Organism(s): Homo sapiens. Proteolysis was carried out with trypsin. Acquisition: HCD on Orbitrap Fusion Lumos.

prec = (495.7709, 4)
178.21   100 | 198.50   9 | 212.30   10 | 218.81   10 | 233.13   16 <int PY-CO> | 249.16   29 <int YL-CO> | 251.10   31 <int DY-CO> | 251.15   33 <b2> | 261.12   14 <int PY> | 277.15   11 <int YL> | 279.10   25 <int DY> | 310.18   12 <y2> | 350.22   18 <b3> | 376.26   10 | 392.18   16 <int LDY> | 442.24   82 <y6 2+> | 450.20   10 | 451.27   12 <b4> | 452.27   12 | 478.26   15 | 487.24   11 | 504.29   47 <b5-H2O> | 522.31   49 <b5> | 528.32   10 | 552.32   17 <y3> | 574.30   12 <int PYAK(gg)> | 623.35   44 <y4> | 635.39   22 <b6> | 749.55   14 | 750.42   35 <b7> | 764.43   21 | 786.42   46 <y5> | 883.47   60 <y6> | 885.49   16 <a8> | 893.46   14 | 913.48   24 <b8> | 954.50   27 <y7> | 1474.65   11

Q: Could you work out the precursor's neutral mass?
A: 1979.054 Da, i.e. (m/z − 1.00728) × 4.

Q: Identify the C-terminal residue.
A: Lysine (K).

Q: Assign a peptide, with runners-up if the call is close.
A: LHVTALDYLAPYAK(gg)YK
Conf.: 0.99
Lower-ranked matches: none

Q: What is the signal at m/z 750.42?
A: At m/z 750.42 the ion is b7, which denotes the first 7 residues (LHVTALD), charge 1+.

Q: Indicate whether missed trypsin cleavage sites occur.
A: Zero.

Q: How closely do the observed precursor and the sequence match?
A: The calculated m/z comes out at 495.7702, for an error of +1.4 ppm.